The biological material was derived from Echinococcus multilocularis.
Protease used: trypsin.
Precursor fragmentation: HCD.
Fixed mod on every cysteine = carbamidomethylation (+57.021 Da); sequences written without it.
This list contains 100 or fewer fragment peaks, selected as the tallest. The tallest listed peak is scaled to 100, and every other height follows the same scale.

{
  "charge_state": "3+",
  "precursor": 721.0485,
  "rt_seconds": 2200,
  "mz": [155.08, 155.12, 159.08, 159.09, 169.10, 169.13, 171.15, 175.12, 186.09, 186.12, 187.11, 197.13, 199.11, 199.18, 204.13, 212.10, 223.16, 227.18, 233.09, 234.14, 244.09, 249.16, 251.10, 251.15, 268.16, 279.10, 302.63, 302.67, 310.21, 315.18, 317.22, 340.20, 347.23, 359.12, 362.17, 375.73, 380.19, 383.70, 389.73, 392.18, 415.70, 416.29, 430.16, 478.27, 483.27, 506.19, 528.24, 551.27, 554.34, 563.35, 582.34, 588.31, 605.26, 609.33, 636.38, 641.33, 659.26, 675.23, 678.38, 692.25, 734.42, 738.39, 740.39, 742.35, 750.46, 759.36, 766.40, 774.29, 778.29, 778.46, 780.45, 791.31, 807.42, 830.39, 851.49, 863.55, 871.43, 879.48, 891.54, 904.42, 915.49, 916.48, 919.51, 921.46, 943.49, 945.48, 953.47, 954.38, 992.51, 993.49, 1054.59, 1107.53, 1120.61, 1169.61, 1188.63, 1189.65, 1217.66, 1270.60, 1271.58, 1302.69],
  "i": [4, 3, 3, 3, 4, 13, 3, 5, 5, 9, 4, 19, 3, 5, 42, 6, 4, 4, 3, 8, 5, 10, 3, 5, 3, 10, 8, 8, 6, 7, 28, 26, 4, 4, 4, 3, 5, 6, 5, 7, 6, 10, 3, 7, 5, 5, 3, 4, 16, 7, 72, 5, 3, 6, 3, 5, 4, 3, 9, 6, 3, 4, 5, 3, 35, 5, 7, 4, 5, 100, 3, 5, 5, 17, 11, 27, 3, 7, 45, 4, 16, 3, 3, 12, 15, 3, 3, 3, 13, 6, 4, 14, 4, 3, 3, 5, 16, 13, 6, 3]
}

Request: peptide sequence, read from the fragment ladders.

Precursor m/z 721.0485 at 3+ works out to 2160.124 Da neutral mass.

y ladder as read from the C-terminus, with water plus a proton (19.018) as the base:
y2 204.13: +185.11 = tentatively G + K, order unknown
y3 317.22: +113.09 = L/I
y4 416.29: +99.07 = V
y5 563.35: +147.06 = F
y6 678.38: +115.03 = D
y7 807.42: +129.04 = E
y8 921.46: +114.04 = N
y9 992.51: +71.05 = A
y10 1107.53: +115.02 = D
y11 1270.60: +163.07 = Y
Interval from the last y ion to the full peptide (MH+): 890.53 = residues left unassigned

b ions, from the N-terminus, starting at a proton (1.007):
b2 159.08: +158.07 = tentatively A + S, or G + T, order unknown
b3 315.18: +156.10 = R
b5 483.27: +168.09 = tentatively A + P, order unknown
b6 582.34: +99.07 = V
b8 778.46: +196.12 = tentatively P + V, order unknown
b9 891.54: +113.08 = L/I
b10 1054.59: +163.05 = Y

Reading, N- to C-terminus: [158.07 Da]R[168.09 Da]V[196.12 Da]LYDANEDFVL[185.11 Da] (unresolved stretches are given as masses). Any L could be I.

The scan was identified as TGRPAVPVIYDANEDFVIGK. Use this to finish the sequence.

TG accounts for the 158.07 gap (calc. 158.069).
PA accounts for the 168.09 gap (calc. 168.090).
PV accounts for the 196.12 gap (calc. 196.121).
GK accounts for the 185.11 gap (calc. 185.116).
The whole peptide comes to 2160.122 Da, against 2160.124 measured.

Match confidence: confident
What each peak is: {"204.13": "y_2 +GK", "317.22": "y_3 +I", "416.29": "y_4 +V", "563.35": "y_5 +F", "678.38": "y_6 +D", "807.42": "y_7 +E", "921.46": "y_8 +N", "992.51": "y_9 +A", "1107.53": "y_10 +D", "1270.60": "y_11 +Y", "159.08": "b_2 +TG", "315.18": "b_3 +R", "483.27": "b_5 +PA", "582.34": "b_6 +V", "340.20": "b_7 2+ +P", "778.46": "b_8 +V", "389.73": "b_8 2+", "891.54": "b_9 +I", "1054.59": "b_10 +Y", "186.12": "y_2-H2O", "187.11": "y_2-NH3", "554.34": "a_6", "750.46": "a_8", "863.55": "a_9", "169.10": "int(PA)", "169.13": "int(VP-CO)", "186.09": "int(AN)", "197.13": "int(VP)", "244.09": "int(NE)", "251.10": "int(YD-CO)", "268.16": "int(PAV)", "279.10": "int(YD)", "310.21": "int(PVI)", "359.12": "int(NED)", "362.17": "int(DFV)", "392.18": "int(IYD)", "430.16": "int(DANE)", "506.19": "int(NEDF)"}